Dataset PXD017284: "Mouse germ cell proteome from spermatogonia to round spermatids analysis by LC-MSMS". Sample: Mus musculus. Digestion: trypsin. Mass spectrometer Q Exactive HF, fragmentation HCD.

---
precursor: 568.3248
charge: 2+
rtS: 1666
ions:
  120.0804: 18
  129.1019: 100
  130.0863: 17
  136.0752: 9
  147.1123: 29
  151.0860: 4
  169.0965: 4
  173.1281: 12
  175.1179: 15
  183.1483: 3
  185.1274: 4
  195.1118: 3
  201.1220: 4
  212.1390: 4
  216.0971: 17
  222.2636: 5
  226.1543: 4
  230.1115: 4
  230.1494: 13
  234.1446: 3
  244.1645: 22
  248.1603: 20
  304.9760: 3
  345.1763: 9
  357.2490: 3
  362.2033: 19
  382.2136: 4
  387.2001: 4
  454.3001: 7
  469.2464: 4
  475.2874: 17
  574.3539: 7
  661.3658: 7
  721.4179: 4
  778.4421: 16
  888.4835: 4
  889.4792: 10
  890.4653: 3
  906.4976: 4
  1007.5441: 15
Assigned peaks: 147.1123 = y1 +K; 248.1603 = y2 +T; 362.2033 = y3 +N; 475.2874 = y4 +L; 574.3539 = y5 +V; 721.4179 = y6 +F; 778.4421 = y7 +G; 906.4976 = y8 +Q; 1007.5441 = y9 +T; 230.1494 = b2 +KT; 661.3658 = b6; 888.4835 = b8 +LN; 129.1019 = y1-H2O; 130.0863 = y1-NH3; 345.1763 = y3-NH3; 889.4792 = y8-NH3; 212.1390 = b2-H2O; 216.0971 = internal-NT; 230.1115 = internal-TQ; 120.0804 = imm F
Candidates:
  KTQGFVLNTK (prob. 99%)
Molecular formula: C51H86N14O15 | Monoisotopic mass: 1134.6397 Da | Intensity explained: 73% | Bonds covered: 9 of 9 | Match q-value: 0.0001 | Protein's organism: Mus musculus